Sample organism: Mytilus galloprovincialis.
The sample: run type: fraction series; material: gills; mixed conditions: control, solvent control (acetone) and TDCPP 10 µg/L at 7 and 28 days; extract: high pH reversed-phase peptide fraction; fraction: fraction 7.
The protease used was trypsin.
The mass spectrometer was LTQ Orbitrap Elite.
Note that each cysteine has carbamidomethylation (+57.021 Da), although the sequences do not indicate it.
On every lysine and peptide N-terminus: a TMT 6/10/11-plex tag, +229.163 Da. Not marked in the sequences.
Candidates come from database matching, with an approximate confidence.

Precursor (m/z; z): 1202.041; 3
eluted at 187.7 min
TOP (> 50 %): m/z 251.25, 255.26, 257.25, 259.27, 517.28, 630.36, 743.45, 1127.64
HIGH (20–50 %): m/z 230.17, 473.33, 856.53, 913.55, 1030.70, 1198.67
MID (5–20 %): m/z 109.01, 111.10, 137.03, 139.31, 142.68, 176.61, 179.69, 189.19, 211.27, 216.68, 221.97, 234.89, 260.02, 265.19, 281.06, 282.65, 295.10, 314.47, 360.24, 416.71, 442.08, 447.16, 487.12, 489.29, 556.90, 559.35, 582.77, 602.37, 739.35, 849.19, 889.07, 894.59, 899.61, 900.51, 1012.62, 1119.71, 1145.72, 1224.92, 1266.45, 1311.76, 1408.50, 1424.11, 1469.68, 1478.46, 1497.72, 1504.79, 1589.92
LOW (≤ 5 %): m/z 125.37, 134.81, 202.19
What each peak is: tag ion (230.17) | a2 (360.24) | y2 (473.33) | a3 (489.29) | b3 (517.28) | a4 (602.37) | b4 (630.36) | b5 (743.45) | b6 (856.53) | b7 (913.55) | b8 (1012.62) | y5 (1030.70) | b9 (1127.64) | y6 (1145.72) | b10 (1198.67) | b11 (1311.76)
ID: GTELLLGVDALGLNVYEKDDKLSPK
Estimated confidence: very strong
PTMs: only the fixed ones; Share of listed intensity explained: 46%; Backbone bonds with an ion: 12 of 24; Stretches of unproven order: G1-E3, G12-D19, K21-S23, P24-K25